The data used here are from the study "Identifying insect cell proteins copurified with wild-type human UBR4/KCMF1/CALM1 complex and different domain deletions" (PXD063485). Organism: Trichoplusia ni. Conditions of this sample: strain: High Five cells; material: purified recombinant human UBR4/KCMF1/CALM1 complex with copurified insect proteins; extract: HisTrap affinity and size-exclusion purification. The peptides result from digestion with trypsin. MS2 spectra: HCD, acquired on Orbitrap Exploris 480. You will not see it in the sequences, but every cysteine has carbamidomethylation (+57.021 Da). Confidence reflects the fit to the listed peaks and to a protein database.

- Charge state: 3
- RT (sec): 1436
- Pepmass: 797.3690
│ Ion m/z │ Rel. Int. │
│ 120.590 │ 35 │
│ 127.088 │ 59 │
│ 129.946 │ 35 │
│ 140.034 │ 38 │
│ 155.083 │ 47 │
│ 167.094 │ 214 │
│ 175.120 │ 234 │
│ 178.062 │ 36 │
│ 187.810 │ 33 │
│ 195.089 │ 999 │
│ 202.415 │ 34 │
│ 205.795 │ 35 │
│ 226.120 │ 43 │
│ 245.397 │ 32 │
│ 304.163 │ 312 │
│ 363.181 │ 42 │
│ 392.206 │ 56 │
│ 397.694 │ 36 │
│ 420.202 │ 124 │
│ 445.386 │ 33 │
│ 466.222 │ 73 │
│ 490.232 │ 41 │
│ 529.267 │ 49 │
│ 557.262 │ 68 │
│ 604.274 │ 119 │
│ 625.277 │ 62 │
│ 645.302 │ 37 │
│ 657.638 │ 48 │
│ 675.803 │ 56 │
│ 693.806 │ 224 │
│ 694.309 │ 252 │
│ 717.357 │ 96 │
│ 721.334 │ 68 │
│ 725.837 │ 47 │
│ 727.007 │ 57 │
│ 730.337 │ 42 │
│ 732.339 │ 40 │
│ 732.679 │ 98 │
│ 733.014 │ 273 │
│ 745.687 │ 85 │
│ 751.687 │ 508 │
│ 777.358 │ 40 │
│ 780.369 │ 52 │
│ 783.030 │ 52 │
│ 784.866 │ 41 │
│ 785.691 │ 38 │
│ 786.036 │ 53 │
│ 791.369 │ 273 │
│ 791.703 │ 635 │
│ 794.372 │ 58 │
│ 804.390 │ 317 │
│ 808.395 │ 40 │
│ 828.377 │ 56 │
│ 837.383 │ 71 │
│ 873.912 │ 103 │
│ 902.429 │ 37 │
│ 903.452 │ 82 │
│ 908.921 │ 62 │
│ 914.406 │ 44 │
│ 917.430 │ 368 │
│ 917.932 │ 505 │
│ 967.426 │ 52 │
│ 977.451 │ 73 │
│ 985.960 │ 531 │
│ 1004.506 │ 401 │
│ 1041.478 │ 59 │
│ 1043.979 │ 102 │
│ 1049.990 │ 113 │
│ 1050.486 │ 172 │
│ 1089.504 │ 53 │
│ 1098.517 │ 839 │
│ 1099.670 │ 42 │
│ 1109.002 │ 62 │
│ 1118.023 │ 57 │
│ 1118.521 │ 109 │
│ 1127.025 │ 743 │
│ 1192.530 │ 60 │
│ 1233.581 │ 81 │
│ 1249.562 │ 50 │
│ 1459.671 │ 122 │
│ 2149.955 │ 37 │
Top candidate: HGPQHSMRPENDTVSLNGEER - very high, 99%
Theoretical neutral mass: 2389.0829 Da
Precursor error: +0.9 ppm
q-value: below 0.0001
Source protein: La-related protein 1-like (LOC113508673, A0A7E5X2W4)
Location: 333-353
Order not shown by the fragments: P9-E10, N11-D12, G18-E19
Ions assigned:
195.089 → b2
1098.517 → y19++
1127.025 → y20++
791.703 → precursor-NH3+++
985.960 → y17++
751.687 → y20+++
917.932 → y16++ isotope
1004.506 → y9
917.430 → y16++
804.390 → y7
304.163 → y2
791.369 → precursor-H2O+++
694.309 → b12++ isotope
175.120 → y1
693.806 → b12++
167.094 → a2
1050.486 → y18++ isotope
420.202 → b4
1459.671 → y13
604.274 → y5
1049.990 → y18++
1118.521 → y20-NH3++
873.912 → y15++
1043.979 → b19++
732.679 → y19+++
717.357 → y6
903.452 → y8
1233.581 → y11
977.451 → y17-NH3++
466.222 → b8++
837.383 → b15++
557.262 → b5
721.334 → y13-H2O++
908.921 → y16-NH3++
127.088 → internal GP-CO
1041.478 → y18-NH3++
1118.023 → y20-H2O++
392.206 → a4
828.377 → b15-H2O++
1089.504 → y19-H2O++
529.267 → a5
155.083 → internal GP
914.406 → b8-NH3
226.120 → internal PQ
363.181 → internal PQH
730.337 → y13++
784.866 → b14-H2O++
490.232 → y4
808.395 → y14++